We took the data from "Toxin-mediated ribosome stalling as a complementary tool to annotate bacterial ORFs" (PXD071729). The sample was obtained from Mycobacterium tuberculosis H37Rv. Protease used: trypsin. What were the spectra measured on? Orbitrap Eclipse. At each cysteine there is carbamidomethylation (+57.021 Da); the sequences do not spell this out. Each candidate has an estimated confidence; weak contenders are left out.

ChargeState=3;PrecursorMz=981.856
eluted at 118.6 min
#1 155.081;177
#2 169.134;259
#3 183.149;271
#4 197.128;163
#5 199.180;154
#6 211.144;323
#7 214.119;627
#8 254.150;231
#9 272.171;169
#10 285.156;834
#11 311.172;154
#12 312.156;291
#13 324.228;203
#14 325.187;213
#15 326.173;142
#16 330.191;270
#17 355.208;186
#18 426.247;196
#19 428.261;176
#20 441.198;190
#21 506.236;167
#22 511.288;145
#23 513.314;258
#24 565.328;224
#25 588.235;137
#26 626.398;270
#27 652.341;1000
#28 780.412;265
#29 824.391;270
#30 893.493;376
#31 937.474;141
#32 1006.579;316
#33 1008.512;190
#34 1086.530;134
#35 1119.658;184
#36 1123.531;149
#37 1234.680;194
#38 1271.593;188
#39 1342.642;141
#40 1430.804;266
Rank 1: VNAAPLITGTVGLPGVAAAFDALGDPEAHAK (0.90)
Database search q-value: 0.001; Organism: Mycobacterium tuberculosis; Neutral mass: 2942.546 Da
Assignments: 355.208 = y3, 426.247 = y4, 652.341 = y6, 824.391 = y8, 937.474 = y9, 1008.512 = y10, 1123.531 = y11, 214.119 = b2, 285.156 = b3, 254.150 = int PGV, 324.228 = int PLI, 325.187 = int GLPG, 506.236 = int PEAHA